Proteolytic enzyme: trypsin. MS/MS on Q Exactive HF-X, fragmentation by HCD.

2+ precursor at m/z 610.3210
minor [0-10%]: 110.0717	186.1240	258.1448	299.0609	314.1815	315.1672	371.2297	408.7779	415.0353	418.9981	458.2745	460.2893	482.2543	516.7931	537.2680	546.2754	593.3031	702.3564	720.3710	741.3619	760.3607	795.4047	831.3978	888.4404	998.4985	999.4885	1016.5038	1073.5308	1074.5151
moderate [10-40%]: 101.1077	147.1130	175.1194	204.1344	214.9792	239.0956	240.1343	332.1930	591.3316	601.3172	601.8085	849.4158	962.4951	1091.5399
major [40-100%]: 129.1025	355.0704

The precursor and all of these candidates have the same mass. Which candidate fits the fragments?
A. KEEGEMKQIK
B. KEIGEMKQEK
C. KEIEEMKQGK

KEIEEMKQGK (C).

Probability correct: 0.99
Peak assignments: {"y1 +K": 147.1130, "y2 +G": 204.1344, "y3 +Q": 332.1930, "y4 +K": 460.2893, "y5 +M": 591.3316, "y6 +E": 720.3710, "y7 +E": 849.4158, "y8 +I": 962.4951, "y9 +E": 1091.5399, "y9^2": 546.2754, "b2 +KE": 258.1448, "b3 +I": 371.2297, "b6 +EEM": 760.3607, "b8 +KQ": 1016.5038, "b9 +G": 1073.5308, "b9^2": 537.2680, "y1-H2O": 129.1025, "y2-H2O": 186.1240, "y3-H2O": 314.1815, "y3-NH3": 315.1672, "y6-H2O": 702.3564, "y7-H2O": 831.3978, "y9-NH3": 1074.5151, "b2-H2O": 240.1343, "b8-H2O": 998.4985, "b8-NH3": 999.4885, "a1": 101.1077, "precursor-H2O^2": 601.3172, "precursor-NH3^2": 601.8085}